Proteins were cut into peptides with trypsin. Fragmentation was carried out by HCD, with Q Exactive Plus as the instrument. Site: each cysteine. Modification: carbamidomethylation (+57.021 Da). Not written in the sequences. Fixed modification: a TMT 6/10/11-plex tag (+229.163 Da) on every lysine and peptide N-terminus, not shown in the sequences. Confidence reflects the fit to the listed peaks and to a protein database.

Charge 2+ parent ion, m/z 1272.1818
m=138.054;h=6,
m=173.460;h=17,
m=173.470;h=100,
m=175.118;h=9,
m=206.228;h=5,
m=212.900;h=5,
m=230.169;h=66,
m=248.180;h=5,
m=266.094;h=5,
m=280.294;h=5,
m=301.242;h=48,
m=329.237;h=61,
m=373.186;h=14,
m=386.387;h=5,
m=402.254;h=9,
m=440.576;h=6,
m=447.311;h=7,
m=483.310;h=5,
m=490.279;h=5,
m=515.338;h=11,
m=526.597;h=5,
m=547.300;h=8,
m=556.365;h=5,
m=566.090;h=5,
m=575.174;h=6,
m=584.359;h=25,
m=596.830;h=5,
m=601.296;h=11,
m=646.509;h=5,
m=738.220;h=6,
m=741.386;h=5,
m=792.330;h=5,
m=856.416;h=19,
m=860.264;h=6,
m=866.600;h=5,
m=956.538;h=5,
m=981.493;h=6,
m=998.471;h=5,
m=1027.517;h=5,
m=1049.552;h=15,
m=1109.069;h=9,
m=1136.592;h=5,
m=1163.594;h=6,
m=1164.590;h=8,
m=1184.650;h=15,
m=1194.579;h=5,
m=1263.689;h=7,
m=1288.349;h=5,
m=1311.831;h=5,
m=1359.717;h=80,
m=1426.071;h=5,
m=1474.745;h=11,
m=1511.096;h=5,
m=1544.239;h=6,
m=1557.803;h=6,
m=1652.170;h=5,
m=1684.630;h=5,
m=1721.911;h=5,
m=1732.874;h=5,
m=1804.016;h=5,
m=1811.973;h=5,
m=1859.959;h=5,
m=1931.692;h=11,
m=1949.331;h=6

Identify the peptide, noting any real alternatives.
VPGTPFQLDPVNGAFNIGAMIR (99%)

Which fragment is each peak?
| m/z | ion |
|---|---|
| 175.118 | y1 +R |
| 490.279 | y4 +AMI |
| 547.300 | y5 +G |
| 1049.552 | y10 |
| 1163.594 | y11 +N |
| 1359.717 | y13 +PV |
| 1474.745 | y14 +D |
| 329.237 | b1 +V |
| 483.310 | b3 +PG |
| 584.359 | b4 +T |
| 956.538 | b7 +PFQ |
| 1184.650 | b9 +LD |
| 301.242 | a1 |
| 556.365 | a4 |
| 373.186 | PFQ internal |
| 601.296 | PFQLD internal |
| 230.169 | whole tag |
| 1164.590 | y11 iso1 |

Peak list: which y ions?
y1, y4, y5, y10, y11, y13 and y14.

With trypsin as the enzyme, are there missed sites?
There are none.

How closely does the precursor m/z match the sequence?
Theoretical m/z 1272.1857; mass error -3.1 ppm.